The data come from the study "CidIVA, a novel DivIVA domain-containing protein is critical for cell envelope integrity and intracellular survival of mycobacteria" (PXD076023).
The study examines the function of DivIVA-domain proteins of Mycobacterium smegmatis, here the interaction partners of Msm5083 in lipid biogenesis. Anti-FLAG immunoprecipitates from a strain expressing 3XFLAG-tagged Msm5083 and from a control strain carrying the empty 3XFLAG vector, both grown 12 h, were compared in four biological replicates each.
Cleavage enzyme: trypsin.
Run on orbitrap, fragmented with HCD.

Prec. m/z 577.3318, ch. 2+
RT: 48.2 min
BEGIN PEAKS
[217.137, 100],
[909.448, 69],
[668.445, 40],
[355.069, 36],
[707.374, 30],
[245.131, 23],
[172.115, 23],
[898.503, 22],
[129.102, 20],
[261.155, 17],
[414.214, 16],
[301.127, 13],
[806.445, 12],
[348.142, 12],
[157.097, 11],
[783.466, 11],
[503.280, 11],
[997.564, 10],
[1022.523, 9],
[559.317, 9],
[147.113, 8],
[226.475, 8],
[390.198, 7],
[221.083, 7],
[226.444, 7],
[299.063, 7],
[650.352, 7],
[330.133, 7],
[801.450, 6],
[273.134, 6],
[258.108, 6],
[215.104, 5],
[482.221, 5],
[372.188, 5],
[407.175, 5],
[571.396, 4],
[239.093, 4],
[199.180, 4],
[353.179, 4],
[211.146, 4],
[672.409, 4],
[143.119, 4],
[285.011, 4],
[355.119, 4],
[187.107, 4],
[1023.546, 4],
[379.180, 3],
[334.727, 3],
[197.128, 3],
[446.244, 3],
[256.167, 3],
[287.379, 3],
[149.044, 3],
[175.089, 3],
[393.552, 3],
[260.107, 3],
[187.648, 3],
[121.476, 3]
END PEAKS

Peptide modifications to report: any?
No reportable modification.

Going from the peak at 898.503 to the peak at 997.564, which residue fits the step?
Taking the difference yields 99.061, in agreement with valine (V), residue mass 99.068.

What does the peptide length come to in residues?
Length: 11 residues.

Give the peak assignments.
* 571.40 = y5
* 668.45 = y6
* 334.73 = y6^2
* 783.47 = y7
* 898.50 = y8
* 997.56 = y9
* 157.10 = b2
* 256.17 = b3
* 353.18 = b4-H2O
* 129.10 = a2

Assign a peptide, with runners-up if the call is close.
1. GVVDDPLGLLR (prob. 99%)

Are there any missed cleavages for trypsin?
Zero.

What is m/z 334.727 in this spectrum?
The peak at m/z 334.727 comes from y6^2, that is, the last 6 residues (PLGLLR), charge 2+.